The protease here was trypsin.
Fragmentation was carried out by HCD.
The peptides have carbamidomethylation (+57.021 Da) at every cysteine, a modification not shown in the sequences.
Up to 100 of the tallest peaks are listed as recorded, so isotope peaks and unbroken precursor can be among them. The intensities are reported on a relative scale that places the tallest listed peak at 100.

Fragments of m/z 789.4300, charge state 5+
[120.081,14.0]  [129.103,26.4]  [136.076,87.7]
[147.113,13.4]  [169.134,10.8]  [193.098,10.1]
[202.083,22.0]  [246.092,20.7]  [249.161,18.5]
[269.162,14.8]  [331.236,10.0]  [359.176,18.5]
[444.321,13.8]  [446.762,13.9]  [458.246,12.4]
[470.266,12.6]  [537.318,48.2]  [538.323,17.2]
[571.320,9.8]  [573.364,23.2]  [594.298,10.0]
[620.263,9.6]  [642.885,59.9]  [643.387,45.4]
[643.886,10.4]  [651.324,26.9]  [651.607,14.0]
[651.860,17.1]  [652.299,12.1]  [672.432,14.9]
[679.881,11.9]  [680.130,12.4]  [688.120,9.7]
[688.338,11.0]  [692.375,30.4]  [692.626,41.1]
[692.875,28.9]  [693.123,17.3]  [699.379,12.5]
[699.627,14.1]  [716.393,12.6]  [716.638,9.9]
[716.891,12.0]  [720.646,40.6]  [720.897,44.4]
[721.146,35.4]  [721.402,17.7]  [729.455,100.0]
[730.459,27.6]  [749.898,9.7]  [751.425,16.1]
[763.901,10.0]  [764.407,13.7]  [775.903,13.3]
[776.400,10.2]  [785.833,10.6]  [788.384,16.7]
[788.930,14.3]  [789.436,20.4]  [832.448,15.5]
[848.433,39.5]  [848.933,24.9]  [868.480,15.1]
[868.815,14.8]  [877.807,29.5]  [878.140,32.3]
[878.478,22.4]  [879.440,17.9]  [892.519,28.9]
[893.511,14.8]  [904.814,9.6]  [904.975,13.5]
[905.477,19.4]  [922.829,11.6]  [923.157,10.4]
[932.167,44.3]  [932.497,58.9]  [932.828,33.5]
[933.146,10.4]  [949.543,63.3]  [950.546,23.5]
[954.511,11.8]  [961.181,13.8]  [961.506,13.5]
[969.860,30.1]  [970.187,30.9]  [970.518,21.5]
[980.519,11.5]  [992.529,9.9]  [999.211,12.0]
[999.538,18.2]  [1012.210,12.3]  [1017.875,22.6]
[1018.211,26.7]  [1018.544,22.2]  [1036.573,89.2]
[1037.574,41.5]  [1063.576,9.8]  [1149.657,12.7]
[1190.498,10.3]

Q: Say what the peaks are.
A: 147.113 y1 +K, 331.236 y3 +AI, 444.321 y4 +L, 573.364 y5 +E, 672.432 y6 +V, 729.455 y7 +G, 892.519 y8 +Y, 446.762 y8++, 949.543 y9 +G, 1036.573 y10 +S, 1149.657 y11 +L, 202.083 b2 +SN, 571.320 b6, 848.433 b8 +NY, 775.903 b13++, 832.448 b14++ +I, 877.807 b22+++, 932.167 b23+++ +Y, 969.860 b24+++ +L, 1017.875 b26+++ +SG, 129.103 y1-H2O, 785.833 precursor-H2O^5, 789.436 precursor^5, 359.176 int. FNP, 120.081 F immonium, 136.076 Y immonium, 730.459 y7 M+1, 776.400 b13++ M+1, 878.140 b22+++ M+1, 878.478 b22+++ M+2, 932.497 b23+++ M+1, 932.828 b23+++ M+2, 950.546 y9 M+1, 970.187 b24+++ M+1, 970.518 b24+++ M+2, 1018.211 b26+++ M+1, 1018.544 b26+++ M+2, 1037.574 y10 M+1

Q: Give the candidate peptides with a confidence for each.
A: SNAGKINYVFRHYIFNPRKEPVYLSGYGVELAIK
How sure: almost certain, 99%

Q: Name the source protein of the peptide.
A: UDP-glucose:glycoprotein glucosyltransferase 1 (UGGT1, Q9NYU2), residues 218 to 251.

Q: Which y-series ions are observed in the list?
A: y1, y3, y4, y5, y6, y7, y8, y9, y10 and y11.